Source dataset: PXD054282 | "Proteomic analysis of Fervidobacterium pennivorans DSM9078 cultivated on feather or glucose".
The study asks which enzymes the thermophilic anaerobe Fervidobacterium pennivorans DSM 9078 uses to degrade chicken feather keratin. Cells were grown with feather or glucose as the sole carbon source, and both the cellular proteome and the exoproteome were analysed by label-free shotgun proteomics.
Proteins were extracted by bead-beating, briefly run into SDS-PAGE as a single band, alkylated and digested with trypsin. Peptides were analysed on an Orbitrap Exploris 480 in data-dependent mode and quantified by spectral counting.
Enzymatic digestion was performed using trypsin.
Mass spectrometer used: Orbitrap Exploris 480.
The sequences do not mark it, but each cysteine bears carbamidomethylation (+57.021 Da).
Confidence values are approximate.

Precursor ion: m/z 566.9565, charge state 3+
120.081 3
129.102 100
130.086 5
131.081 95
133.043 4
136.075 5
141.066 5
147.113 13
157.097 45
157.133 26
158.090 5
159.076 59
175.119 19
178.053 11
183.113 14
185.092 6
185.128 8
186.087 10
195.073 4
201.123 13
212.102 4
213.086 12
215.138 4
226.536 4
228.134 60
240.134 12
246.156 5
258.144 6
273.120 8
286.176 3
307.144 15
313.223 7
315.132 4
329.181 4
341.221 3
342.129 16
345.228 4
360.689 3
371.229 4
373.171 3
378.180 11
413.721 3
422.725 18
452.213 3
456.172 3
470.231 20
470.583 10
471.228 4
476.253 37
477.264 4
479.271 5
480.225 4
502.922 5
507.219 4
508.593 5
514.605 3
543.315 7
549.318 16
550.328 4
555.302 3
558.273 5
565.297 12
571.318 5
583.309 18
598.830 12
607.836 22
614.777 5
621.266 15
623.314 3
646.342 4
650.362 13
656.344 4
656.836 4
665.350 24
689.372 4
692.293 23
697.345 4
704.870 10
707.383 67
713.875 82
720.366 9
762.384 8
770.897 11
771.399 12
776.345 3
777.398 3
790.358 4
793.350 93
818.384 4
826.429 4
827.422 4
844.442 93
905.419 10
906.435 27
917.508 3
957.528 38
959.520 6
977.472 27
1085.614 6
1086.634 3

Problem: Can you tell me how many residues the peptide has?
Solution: A total of 16 residues.

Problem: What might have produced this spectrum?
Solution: SANPDEKIHGTGFVAR (almost certain, 99%)

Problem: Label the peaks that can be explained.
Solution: 175.119 = y1 | 246.156 = y2 | 345.228 = y3 | 549.318 = y5 | 650.362 = y6 | 707.383 = y7 | 844.442 = y8 | 422.725 = y8^2+ | 957.528 = y9 | 479.271 = y9^2+ | 1085.614 = y10 | 543.315 = y10^2+ | 607.836 = y11^2+ | 665.350 = y12^2+ | 713.875 = y13^2+ | 476.253 = y13^3+ | 770.897 = y14^2+ | 159.076 = b2 | 273.120 = b3 | 158.090 = y1-17 | 689.372 = y7-18 | 826.429 = y8-18 | 827.422 = y8-17 | 413.721 = y8-18^2+ | 598.830 = y11-18^2+ | 656.344 = y12-18^2+ | 656.836 = y12-17^2+ | 704.870 = y13-18^2+ | 762.384 = y14-17^2+ | 141.066 = b2-18 | 131.081 = a2 | 185.092 = internal PD-28 | 186.087 = internal AN | 212.102 = internal NP | 213.086 = internal PD | 240.134 = internal EK-18 | 258.144 = internal EK | 342.129 = internal PDE | 371.229 = internal EKI | 373.171 = internal DEK | 456.172 = internal NPDE | 583.309 = internal PDEKI | 720.366 = internal PDEKIH | 120.081 = immonium F | 771.399 = y14^2+ M+1